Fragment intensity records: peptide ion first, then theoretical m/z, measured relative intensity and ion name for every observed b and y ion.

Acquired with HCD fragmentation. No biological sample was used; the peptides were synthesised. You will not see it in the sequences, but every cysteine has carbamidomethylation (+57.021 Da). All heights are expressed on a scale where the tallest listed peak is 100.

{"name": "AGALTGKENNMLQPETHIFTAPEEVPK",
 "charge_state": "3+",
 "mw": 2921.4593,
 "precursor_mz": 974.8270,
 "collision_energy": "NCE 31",
 "m_z": [129.066, 147.113, 200.103, 244.166, 313.187, 343.234, 472.277, 478.743, 544.264, 599.351, 600.806, 698.372, 728.394, 797.909, 842.437, 870.457, 896.936, 953.478, 956.480, 1017.525, 1077.536, 1087.520, 1113.055, 1130.609, 1200.604, 1226.612, 1255.123, 1267.668, 1290.624, 1305.647, 1328.663, 1340.158, 1594.811],
 "rel": [3, 12, 14, 100, 5, 8, 5, 6, 4, 3, 4, 12, 5, 17, 4, 11, 6, 12, 10, 19, 5, 6, 11, 8, 10, 8, 7, 6, 6, 5, 17, 21, 11],
 "ann": ["b2", "y1", "b3", "y2", "b4", "y3", "y4", "b10++", "b11++", "b7", "b12++", "y6", "b8", "y14++", "b9", "y8", "b17++", "b18++", "b10", "y9", "b20++", "b11", "b21++", "y10", "b12", "y21++", "y22++", "y11", "b24++", "y23++", "b13", "b25++", "y14"]}

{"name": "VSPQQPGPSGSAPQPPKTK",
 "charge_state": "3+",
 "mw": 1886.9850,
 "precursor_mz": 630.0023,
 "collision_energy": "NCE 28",
 "m_z": [147.113, 187.108, 248.160, 285.684, 398.240, 412.219, 433.758, 473.308, 477.274, 505.785, 540.278, 570.361, 597.828, 626.338, 674.865, 694.352, 698.420, 738.894, 795.472, 802.923, 851.450, 866.509, 894.966, 953.541, 1010.563, 1022.490, 1093.527, 1097.595, 1194.648, 1348.722],
 "rel": [1, 17, 2, 7, 48, 2, 4, 4, 1, 2, 12, 47, 9, 6, 100, 1, 2, 16, 49, 4, 60, 3, 6, 2, 3, 1, 3, 2, 1, 6],
 "ann": ["y1", "b2", "y2", "y5++", "y7++", "b4", "y8++", "y4", "y9++", "y10++", "b5", "y5", "y12++", "y13++", "y14++", "b7", "y6", "y15++", "y7", "y16++", "y17++", "y8", "y18++", "y9", "y10", "b11", "b12", "y11", "y12", "y14"]}

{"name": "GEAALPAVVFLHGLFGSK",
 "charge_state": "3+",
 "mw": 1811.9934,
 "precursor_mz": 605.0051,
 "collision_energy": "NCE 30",
 "m_z": [147.113, 187.071, 258.108, 329.146, 442.230, 552.814, 602.348, 608.340, 637.866, 686.393, 742.935, 745.399, 778.453, 813.972, 858.483, 1005.552, 1104.620, 1371.778],
 "rel": [5, 31, 27, 19, 5, 3, 6, 11, 8, 100, 13, 14, 6, 5, 10, 19, 13, 6],
 "ann": ["y1", "b2", "b3", "b4", "b5", "y10++", "y11++", "y6", "y12++", "y13++", "y14++", "y7", "y15++", "y16++", "y8", "y9", "y10", "y13"]}

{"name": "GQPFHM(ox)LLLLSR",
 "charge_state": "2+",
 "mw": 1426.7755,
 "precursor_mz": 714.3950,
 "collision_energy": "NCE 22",
 "m_z": [175.119, 186.087, 262.151, 283.140, 375.235, 430.208, 488.319, 499.794, 567.267, 601.403, 621.855, 861.523, 940.471, 998.582, 1053.555, 1166.639, 1242.703],
 "rel": [5, 8, 3, 1, 3, 1, 3, 4, 2, 1, 100, 3, 3, 4, 1, 1, 9],
 "ann": ["y1", "b2", "y2", "b3", "y3", "b4", "y4", "y8++", "b5", "y5", "y10++", "y7", "b8", "y8", "b9", "b10", "y10"]}

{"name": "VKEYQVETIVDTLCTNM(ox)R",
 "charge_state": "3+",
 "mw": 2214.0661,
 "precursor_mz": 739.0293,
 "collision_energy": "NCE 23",
 "m_z": [175.119, 228.171, 322.154, 349.141, 357.213, 405.683, 436.197, 438.727, 456.207, 489.251, 513.721, 537.245, 545.793, 563.255, 595.327, 619.797, 648.335, 652.840, 670.321, 697.276, 703.364, 734.842, 747.404, 759.906, 784.376, 810.360, 839.921, 876.446, 911.407, 977.494, 1026.434, 1090.578, 1125.503, 1189.646, 1238.587, 1304.673, 1405.721, 1518.805],
 "rel": [4, 3, 4, 13, 1, 10, 15, 1, 8, 8, 7, 27, 10, 11, 9, 3, 8, 10, 1, 100, 28, 1, 11, 7, 1, 24, 3, 9, 17, 16, 39, 25, 16, 8, 1, 5, 4, 2],
 "ann": ["y1", "b2", "y2", "y5++", "b3", "y6++", "y3", "b7++", "y7++", "b8++", "y8++", "y4", "b9++", "y9++", "b10++", "y10++", "b5", "b11++", "y11++", "y5", "b12++", "y12++", "b6", "b13++", "y13++", "y6", "b14++", "b7", "y7", "b8", "y8", "b9", "y9", "b10", "y10", "b11", "b12", "b13"]}

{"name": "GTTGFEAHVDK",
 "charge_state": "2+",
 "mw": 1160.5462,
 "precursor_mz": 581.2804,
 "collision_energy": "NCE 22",
 "m_z": [147.113, 159.076, 260.124, 262.140, 317.146, 361.208, 423.211, 451.722, 464.214, 498.267, 502.246, 552.770, 569.304, 593.257, 664.294, 698.347, 801.353, 845.415, 900.421, 902.437, 1003.484, 1015.448],
 "rel": [10, 13, 1, 18, 5, 11, 3, 16, 6, 12, 100, 12, 18, 3, 3, 27, 7, 17, 10, 34, 21, 8],
 "ann": ["y1", "b2", "b3", "y2", "b4", "y3", "y7++", "y8++", "b5", "y4", "y9++", "y10++", "y5", "b6", "b7", "y6", "b8", "y7", "b9", "y8", "y9", "b10"]}

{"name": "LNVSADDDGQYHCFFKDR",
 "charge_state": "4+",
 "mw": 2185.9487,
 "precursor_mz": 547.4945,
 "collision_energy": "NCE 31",
 "m_z": [175.119, 228.134, 290.146, 327.203, 418.241, 436.708, 453.208, 491.551, 505.237, 529.893, 565.309, 568.235, 586.769, 591.914, 600.299, 620.925, 679.309, 712.378, 736.822, 794.336, 851.849, 872.408, 887.368, 887.374, 930.884, 1009.467],
 "rel": [36, 100, 7, 12, 10, 5, 8, 9, 25, 8, 13, 7, 25, 15, 7, 11, 62, 20, 34, 47, 91, 16, 42, 42, 68, 9],
 "ann": ["y1", "b2", "y2", "b3", "y3", "y6++", "y10+++", "y11+++", "y7++", "y12+++", "y4", "y13+++", "y8++", "y14+++", "b6", "y15+++", "y10++", "y5", "y11++", "y12++", "y13++", "y6", "y14++", "b9", "y15++", "y7"]}

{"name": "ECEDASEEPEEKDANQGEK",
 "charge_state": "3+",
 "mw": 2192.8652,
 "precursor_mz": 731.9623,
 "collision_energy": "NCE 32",
 "m_z": [147.113, 276.155, 290.081, 333.177, 419.123, 445.222, 461.235, 509.744, 574.265, 575.278, 622.791, 646.315, 687.313, 751.834, 761.342, 795.350, 830.868, 888.382, 952.903, 1018.480, 1147.523, 1244.575, 1373.618],
 "rel": [10, 4, 24, 11, 3, 2, 3, 8, 2, 6, 100, 17, 20, 16, 20, 61, 42, 38, 27, 10, 6, 42, 5],
 "ann": ["y1", "y2", "b2", "y3", "b3", "y8++", "y4", "y9++", "y10++", "y5", "y11++", "y6", "y12++", "y13++", "y7", "y14++", "y15++", "y16++", "y17++", "y9", "y10", "y11", "y12"]}

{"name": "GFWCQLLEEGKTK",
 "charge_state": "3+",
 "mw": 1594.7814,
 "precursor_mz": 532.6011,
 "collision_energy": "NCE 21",
 "m_z": [147.113, 205.097, 346.185, 391.176, 402.727, 433.277, 523.298, 562.320, 603.313, 679.266, 691.362, 696.353, 792.350, 804.446],
 "rel": [1, 14, 1, 1, 2, 1, 5, 2, 27, 1, 5, 100, 2, 1],
 "ann": ["y1", "b2", "y6++", "b3", "y7++", "y4", "y9++", "y5", "y10++", "b5", "y6", "y11++", "b6", "y7"]}

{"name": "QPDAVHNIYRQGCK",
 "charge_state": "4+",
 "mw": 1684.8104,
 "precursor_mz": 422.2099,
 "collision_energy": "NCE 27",
 "m_z": [147.113, 392.529, 406.198, 425.552, 449.231, 462.740, 487.574, 511.251, 513.909, 519.754, 519.761, 519.925, 588.291, 637.825, 673.343, 811.388, 1038.515],
 "rel": [31, 66, 17, 49, 64, 18, 99, 8, 23, 97, 97, 16, 100, 19, 6, 15, 5],
 "ann": ["y1", "y9+++", "y6++", "y10+++", "y11+++", "y7++", "y12+++", "b5", "b13+++", "b9++", "y8++", "y13+++", "y9++", "y10++", "y11++", "y6", "y8"]}

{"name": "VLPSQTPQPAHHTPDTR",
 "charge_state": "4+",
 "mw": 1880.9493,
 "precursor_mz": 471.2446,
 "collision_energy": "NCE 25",
 "m_z": [175.119, 213.160, 244.627, 276.167, 310.213, 312.155, 344.505, 363.680, 391.194, 419.543, 432.210, 453.225, 467.728, 488.246, 495.911, 516.255, 524.922, 525.303, 557.273, 580.284, 589.294, 594.968, 626.351, 628.810, 679.334, 723.404, 726.353, 743.363, 786.879, 835.406, 863.412, 934.449, 1031.502, 1256.613],
 "rel": [1, 21, 1, 30, 1, 1, 3, 2, 1, 5, 5, 1, 1, 4, 1, 54, 1, 1, 100, 1, 3, 2, 1, 26, 9, 1, 4, 4, 11, 1, 1, 1, 1, 1],
 "ann": ["y1", "b2", "y4++", "y2", "b3", "y8+++", "y9+++", "y6++", "y3", "y11+++", "y7++", "y12+++", "y8++", "y4", "y13+++", "y9++", "y14+++", "b5", "y15+++", "y10++", "y5", "y16+++", "b6", "y11++", "y12++", "b7", "y6", "y13++", "y14++", "y15++", "y7", "y8", "y9", "y11"]}